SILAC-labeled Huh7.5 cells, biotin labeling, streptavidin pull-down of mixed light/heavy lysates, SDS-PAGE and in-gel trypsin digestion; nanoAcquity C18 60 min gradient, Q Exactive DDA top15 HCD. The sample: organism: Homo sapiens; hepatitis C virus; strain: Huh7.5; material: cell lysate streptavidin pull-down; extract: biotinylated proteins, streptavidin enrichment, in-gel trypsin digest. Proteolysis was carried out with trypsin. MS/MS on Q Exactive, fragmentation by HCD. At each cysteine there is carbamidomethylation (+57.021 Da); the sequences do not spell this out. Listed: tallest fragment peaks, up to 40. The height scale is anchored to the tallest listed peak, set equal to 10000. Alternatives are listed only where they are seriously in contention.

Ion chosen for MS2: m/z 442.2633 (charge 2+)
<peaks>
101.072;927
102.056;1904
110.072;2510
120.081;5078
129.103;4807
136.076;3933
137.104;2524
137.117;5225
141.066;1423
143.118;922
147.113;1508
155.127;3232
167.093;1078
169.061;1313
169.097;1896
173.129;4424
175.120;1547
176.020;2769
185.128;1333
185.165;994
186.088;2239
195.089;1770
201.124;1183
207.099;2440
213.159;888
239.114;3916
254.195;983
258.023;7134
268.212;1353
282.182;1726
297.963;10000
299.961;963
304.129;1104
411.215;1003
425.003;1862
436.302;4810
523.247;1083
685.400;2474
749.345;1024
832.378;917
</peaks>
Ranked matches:
  ANYVPALK[Label:13C(6)15N(2)] (confidence 99%)
Calculated monoisotopic mass: 882.5055 Da | Error: +7.5 ppm | Intensity explained: 23% | Bond coverage: 4 of 7 | Observed mass: 882.512 Da
Assignments:
ion	m/z
immonium Y	136.076
y_1-H2O	137.117
y_1	155.127
b_2-NH3	169.061
b_2	186.088
y_2	268.212
y_4	436.302